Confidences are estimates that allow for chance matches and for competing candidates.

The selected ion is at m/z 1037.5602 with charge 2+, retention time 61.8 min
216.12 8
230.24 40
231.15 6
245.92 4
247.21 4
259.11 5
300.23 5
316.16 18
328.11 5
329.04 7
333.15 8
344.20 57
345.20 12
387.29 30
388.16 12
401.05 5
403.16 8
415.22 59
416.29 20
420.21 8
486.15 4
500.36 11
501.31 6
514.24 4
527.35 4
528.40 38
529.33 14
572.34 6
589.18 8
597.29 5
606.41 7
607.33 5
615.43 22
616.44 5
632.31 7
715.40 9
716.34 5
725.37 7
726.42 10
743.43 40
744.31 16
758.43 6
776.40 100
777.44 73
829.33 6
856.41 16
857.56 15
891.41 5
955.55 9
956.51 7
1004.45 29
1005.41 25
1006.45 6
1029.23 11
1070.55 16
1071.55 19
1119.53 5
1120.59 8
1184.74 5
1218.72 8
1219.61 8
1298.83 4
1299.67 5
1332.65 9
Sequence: (tmt)-NALSQIVDIDGIWSGTR
How sure: 0.99
Chemical formula: C88[13C]4H149N24[15N]O29
Calculated mass: 2073.1058 Da
Intensity explained: 64%
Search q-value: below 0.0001
Measured neutral mass: 2073.106 Da
Residues whose order the peaks leave open: G11-I12, G15-R17
Interpreted peaks:
216.12 8 unassigned
230.24 40 unassigned
231.15 6 unassigned
245.92 4 unassigned
247.21 4 unassigned
259.11 5 y(2)-NH3
300.23 5 unassigned
316.16 18 a(1) or y(3)-NH3
328.11 5 unassigned
329.04 7 unassigned
333.15 8 y(3)
344.20 57 b(1)
345.20 12 unassigned
387.29 30 a(2)
388.16 12 unassigned
401.05 5 unassigned
403.16 8 y(4)-NH3
415.22 59 b(2)
416.29 20 b(2) iso1
420.21 8 y(4)
486.15 4 unassigned
500.36 11 a(3)
501.31 6 unassigned
514.24 4 unassigned
527.35 4 unassigned
528.40 38 b(3)
529.33 14 b(3) iso1
572.34 6 unassigned
589.18 8 y(5)-NH3
597.29 5 b(4)-H2O
606.41 7 y(5)
607.33 5 unassigned
615.43 22 b(4)
616.44 5 b(4) iso1
632.31 7 unassigned
715.40 9 a(5)
716.34 5 unassigned
725.37 7 b(5)-H2O
726.42 10 b(5)-NH3
743.43 40 b(5)
744.31 16 b(5) iso1
758.43 6 y(7)-H2O
776.40 100 y(7)
777.44 73 unassigned
829.33 6 unassigned
856.41 16 b(6)
857.56 15 unassigned
891.41 5 y(8)
955.55 9 b(7)
956.51 7 b(7) iso1
1004.45 29 y(9)
1005.41 25 unassigned
1006.45 6 unassigned
1029.23 11 unassigned
1070.55 16 b(8)
1071.55 19 unassigned
1119.53 5 y(10)
1120.59 8 unassigned
1184.74 5 unassigned
1218.72 8 y(11)
1219.61 8 unassigned
1298.83 4 b(10)
1299.67 5 unassigned
1332.65 9 unassigned

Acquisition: Sample: Mus musculus. Protein reduced, alkylated, chloroform/methanol extracted, trypsin digested, TMT 10-plex labelled and pooled; high-pH reversed-phase fractionation into 18 super-fractions; nanoLC C18 on Orbitrap Eclipse with SPS-MS3 reporter quantification. The enzyme used for digestion was trypsin. MS used: Orbitrap Eclipse. Fragment tolerance: 0.5 m/z.